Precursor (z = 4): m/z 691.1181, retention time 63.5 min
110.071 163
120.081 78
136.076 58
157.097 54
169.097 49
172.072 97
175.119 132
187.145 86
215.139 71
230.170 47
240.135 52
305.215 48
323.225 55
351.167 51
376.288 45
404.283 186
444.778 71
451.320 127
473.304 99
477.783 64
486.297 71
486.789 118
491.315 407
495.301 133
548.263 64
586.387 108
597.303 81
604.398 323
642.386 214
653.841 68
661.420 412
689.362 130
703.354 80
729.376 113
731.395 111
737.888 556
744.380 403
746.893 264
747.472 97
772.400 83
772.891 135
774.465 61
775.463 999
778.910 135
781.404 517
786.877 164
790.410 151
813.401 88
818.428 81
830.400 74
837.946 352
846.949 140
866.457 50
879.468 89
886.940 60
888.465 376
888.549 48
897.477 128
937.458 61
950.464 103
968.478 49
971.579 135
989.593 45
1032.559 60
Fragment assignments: y1 at 175.119; y4 at 548.263; y6 at 744.380; y13++ at 786.877; y14++ at 830.400; y15++ at 886.940; y16++ at 937.458; b1 at 404.283; b2 at 491.315; b3 at 604.398; b4 at 661.420; b5 at 775.463; b6 at 888.549; b7 at 989.593; y7-H3PO4 at 813.401; y8-H3PO4 at 950.464; y10-H3PO4++ at 597.303; y11-H3PO4++ at 653.841; y12-H3PO4++ at 689.362; y13-H3PO4++ at 737.888; y14-H3PO4++ at 781.404; y15-H3PO4++ at 837.946; y16-H3PO4++ at 888.465; b2-H2O at 473.304; b3-H2O at 586.387; b7-H2O at 971.579; a1 at 376.288; a5 at 747.472; PA internal at 169.097; GN internal at 172.072; IT-CO internal at 187.145; IT internal at 215.139; H immonium at 110.071; cleaved tag at 305.215
Candidate sequences:
1) (tmtpro)-VSIGNITLSPAISRHS(ph)PVQMNR (prob. 90%)
2) (tmtpro)-VSIGNITLSPAIS(ph)RHSPVQMNR (prob. 10%)
Calculated monoisotopic mass: 2760.4431 Da
Bonds covered: 12 of 21
Protein match: F-BAR domain only protein 2 (FCHO2, Q0JRZ9)
Protein's organism: Homo sapiens
Neutral mass: 2760.443 Da
Residues the ladder does not order: P10-S16, P17-V18, Q19-N21

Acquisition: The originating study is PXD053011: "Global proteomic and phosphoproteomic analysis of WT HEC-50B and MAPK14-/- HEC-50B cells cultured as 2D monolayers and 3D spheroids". Organism of origin: Homo sapiens. Conditions of this sample: strain: HEC-50B; material: cells; time: 12 days culture; extract: phosphopeptides (Fe-NTA enrichment); mixed conditions: wild type and MAPK14 knockout, 2D monolayer and 3D spheroid; fraction: 4. Proteins were digested with trypsin. The instrument in this experiment was Orbitrap Exploris 480; ions were fragmented by HCD.